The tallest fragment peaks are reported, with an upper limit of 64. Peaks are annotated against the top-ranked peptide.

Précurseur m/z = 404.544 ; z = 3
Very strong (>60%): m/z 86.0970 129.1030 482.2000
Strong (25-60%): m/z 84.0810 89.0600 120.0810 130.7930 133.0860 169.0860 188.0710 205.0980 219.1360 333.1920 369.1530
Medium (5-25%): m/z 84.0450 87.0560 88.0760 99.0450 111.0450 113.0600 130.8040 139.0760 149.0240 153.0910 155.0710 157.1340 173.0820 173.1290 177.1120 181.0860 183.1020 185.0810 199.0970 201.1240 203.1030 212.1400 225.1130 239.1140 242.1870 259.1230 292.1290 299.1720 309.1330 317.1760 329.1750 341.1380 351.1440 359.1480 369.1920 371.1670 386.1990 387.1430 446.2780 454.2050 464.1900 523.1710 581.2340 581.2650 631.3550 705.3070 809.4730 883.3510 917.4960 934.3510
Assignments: 205.0980 -> y1, 333.1920 -> y2, 446.2780 -> y3, 631.3550 -> y5, 239.1140 -> b2, 482.2000 -> b4, 581.2650 -> b5, 464.1900 -> b4-H2O, 454.2050 -> a4, 299.1720 -> internal NAI, 84.0450 -> immonium E-H2O, 84.0810 -> immonium K-NH3, 86.0970 -> immonium L/I, 87.0560 -> immonium N
Candidate peptides:
#1 HTNEVNAIKW [firm, 99%]
Elemental formula: C54H82N16O16
Calculated monoisotopic mass: 1210.6095 Da
Cleavages seen: 6 of 9
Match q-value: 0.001
Residues whose order the peaks leave open: H1-T2, N3-E4, N6-A7

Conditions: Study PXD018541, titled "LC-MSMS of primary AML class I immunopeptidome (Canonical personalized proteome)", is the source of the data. Species: Homo sapiens. Sample details: material: leukemic blasts; clinical group: acute myeloid leukemia; extract: MHC class I peptides. The spectra come from peptides that were not subjected to protease digestion. For these measurements the instrument was Q Exactive HF.